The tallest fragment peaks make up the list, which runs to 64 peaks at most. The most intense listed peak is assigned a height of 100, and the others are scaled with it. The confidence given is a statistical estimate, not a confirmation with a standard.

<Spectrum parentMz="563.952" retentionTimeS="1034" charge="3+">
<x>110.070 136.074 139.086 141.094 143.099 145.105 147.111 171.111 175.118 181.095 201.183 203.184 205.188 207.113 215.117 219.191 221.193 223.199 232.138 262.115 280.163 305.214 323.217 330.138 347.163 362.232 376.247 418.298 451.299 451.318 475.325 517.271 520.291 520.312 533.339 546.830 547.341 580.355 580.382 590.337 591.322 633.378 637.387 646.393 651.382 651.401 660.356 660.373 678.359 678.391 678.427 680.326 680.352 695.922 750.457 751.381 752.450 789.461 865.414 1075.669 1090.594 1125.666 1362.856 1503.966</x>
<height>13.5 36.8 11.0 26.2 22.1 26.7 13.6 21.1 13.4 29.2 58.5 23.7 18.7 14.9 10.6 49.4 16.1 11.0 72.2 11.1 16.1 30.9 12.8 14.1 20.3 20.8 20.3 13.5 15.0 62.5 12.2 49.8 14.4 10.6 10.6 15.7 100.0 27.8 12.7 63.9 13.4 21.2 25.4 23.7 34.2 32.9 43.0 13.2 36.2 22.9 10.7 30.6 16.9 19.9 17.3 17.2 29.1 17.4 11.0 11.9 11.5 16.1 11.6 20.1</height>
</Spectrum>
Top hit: [+304.2054]-ASGASFNAYGLN[+0.9840]GR (confidence 99%)
PTMs: an iTRAQ 8-plex tag on the N-terminus and deamidation on N12
Molecular formula: C66[13C]7H112N21[15N]O24
Calculated monoisotopic mass: 1688.8425 Da
Bond coverage: 10 of 13
From protein: Protein EXORDIUM-like (Ahy_A03g010579, A0A445DMT4)
Position in protein: 303-316
Measured neutral mass: 1688.834 Da
Stretches of unproven order: S2-G3, A4-S5, G10-L11
Marked peaks:
- 136.074: Imm-Y
- 175.118: y1
- 215.117: y2-NH3
- 232.138: y2
- 330.138: y3-NH3
- 347.163: y3
- 376.247: b1
- 517.271: y5
- 520.312: b3
- 660.356: b5-H2O
- 678.359: b5
- 680.326: y6
- 751.381: y7
- 865.414: y8

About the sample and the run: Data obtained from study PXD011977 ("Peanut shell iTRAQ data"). Source organism: Arachis hypogaea. Protein cleavage by trypsin. Source instrument: TripleTOF 5600.